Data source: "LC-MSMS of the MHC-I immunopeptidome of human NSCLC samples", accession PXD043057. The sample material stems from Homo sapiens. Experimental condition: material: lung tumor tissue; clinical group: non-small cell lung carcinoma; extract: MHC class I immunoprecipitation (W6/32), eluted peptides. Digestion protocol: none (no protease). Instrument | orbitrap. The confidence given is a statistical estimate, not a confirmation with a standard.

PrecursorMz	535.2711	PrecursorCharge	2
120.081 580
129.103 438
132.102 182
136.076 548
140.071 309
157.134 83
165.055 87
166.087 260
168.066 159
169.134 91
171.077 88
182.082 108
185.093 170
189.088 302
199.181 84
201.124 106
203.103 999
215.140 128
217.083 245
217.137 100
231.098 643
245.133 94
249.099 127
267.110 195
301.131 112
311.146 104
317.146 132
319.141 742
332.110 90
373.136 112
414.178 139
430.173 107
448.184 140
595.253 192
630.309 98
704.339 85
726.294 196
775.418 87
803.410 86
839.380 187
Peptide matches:
1) SETRMVVTF [0.75]
2) FPPQSFVTF [0.05]
3) something unlisted [0.20]
More than one peptide fits the precursor and some of the fragments.
Measured neutral mass: 1068.528 Da
What each peak is (best match): immonium F at 120.08 | y1+ at 166.09 | a2+ at 189.09 | b2+ at 217.08 | b6+ at 704.34 | a7+ at 775.42 | b7+ at 803.41